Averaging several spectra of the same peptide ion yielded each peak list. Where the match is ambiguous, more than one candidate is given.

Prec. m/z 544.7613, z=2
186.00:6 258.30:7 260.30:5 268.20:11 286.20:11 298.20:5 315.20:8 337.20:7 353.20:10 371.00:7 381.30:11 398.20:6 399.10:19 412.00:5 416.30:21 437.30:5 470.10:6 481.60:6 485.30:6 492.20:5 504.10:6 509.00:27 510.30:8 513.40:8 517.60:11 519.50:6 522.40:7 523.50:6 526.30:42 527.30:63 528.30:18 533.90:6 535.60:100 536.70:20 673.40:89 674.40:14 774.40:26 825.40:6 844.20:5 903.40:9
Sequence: ANETPGC[Carbamidomethyl]IAR
Confidence: 99%
Mods: carbamidomethylation on C7; Monoisotopic mass: 1087.5080 Da; Source protein: Protein arginine N-methyltransferase 2 (rmt2, Q10170); Organism: Schizosaccharomyces pombe
Peak labels: 186.00 is b2, 298.20 is b3-NH3, 315.20 is b3, 337.20 is y6++, 398.20 is b4-H2O, 399.10 is b4-NH3, 416.30 is b4, 485.30 is a5, 513.40 is b5, 519.50 is y4, 535.60 is precursor-H2O++, 673.40 is y6, 674.40 is y6 isotope, 774.40 is y7, 825.40 is b8-H2O, 903.40 is y8

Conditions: Material from Schizosaccharomyces pombe was analysed. Precursor fragmentation: CID. The fragment scans are low resolution (about ±0.5 m/z).